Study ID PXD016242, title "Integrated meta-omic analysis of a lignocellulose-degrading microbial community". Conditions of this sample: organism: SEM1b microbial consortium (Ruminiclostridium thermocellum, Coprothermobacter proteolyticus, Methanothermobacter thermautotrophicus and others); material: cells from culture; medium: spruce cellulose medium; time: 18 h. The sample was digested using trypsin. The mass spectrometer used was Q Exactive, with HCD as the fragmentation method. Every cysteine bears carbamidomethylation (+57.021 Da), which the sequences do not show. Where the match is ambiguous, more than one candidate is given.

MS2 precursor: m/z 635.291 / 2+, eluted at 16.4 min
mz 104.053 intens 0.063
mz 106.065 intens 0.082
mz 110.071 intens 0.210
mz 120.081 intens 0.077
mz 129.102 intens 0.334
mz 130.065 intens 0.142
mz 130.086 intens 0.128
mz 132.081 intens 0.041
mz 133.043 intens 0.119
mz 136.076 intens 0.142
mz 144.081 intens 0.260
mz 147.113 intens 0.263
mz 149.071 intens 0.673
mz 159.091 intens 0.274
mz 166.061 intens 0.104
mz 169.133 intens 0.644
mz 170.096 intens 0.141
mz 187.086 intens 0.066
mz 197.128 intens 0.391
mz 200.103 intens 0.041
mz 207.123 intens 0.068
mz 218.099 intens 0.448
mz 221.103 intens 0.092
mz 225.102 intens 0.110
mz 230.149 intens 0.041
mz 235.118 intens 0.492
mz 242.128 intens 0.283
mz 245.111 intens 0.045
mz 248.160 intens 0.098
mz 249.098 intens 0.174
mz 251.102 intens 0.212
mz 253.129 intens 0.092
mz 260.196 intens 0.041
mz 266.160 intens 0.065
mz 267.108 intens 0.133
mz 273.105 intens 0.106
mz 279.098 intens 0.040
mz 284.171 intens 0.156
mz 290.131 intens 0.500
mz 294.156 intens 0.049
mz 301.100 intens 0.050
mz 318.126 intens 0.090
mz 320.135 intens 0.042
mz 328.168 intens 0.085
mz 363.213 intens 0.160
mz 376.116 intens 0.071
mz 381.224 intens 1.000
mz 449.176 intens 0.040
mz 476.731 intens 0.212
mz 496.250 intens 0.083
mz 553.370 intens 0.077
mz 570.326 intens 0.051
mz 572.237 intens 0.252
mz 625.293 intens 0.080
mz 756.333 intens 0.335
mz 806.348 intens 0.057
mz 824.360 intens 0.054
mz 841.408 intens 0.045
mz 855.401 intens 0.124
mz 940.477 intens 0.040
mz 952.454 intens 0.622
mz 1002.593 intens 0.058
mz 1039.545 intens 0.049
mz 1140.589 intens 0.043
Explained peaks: y1 (147.113); y2 (284.171); y3 (381.224); y4 (496.250); y5 (625.293); y6 (756.333); y7 (855.401); y8 (952.454); y8^2 (476.731); b2 (318.126); y1-H2O (129.102); y1-NH3 (130.086); y2-H2O (266.160); y3-H2O (363.213); a2 (290.131); internal-MPV (328.168); internal-MED (376.116); internal-PVMED (572.237); imm M (104.053); imm H (110.071); imm W (159.091)
Peptide: WMPVMEDPHK [0.99]
Modifications: none
Intensity explained: 46%
Backbone bonds with an ion: 8 of 9
Source protein: Alanine--glyoxylate aminotransferase 1 (COPRO5265_1352, B5Y5X4)
Position in protein: 228-237
Precursor neutral mass: 1268.567 Da